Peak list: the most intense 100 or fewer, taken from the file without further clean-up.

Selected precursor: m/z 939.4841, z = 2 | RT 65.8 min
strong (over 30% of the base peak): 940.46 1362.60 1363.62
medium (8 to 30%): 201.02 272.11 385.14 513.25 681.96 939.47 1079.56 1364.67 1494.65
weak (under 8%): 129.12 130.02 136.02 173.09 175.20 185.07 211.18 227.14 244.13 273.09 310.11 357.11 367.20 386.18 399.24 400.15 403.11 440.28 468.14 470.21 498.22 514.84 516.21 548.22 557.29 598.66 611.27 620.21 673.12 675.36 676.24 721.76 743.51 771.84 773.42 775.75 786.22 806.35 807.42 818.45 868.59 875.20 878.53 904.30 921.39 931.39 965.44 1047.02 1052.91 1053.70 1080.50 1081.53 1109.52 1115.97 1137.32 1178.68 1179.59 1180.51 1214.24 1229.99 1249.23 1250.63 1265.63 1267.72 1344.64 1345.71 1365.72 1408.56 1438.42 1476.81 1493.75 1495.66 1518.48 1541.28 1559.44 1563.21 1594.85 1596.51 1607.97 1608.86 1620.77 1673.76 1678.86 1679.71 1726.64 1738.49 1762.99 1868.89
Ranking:
#1 TVALMPSVDSASVSASSIR, very strong
Modifications: none
Bond coverage: 8 of 18
Matched peaks: 620.21 (y6), 806.35 (y8), 1079.56 (y11), 1265.63 (y13), 1362.60 (y14), 681.96 (y14++), 1493.75 (y15), 201.02 (b2), 272.11 (b3), 385.14 (b4), 1344.64 (y14-H2O), 367.20 (b4-H2O), 498.22 (b5-H2O), 173.09 (a2), 244.13 (a3), 931.39 (p-NH3++), 386.18 (b4 M+1), 1080.50 (y11 M+1), 1363.62 (y14 M+1)

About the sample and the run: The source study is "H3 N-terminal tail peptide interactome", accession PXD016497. The origin of the sample is Xenopus laevis. Sample details: material: egg extract; extract: biotinylated H3.3 N-terminal tail peptide pull-down, streptavidin beads. The proteins had been digested by trypsin. Instrument: Orbitrap Fusion, HCD. Fragment tolerance: 0.5 m/z.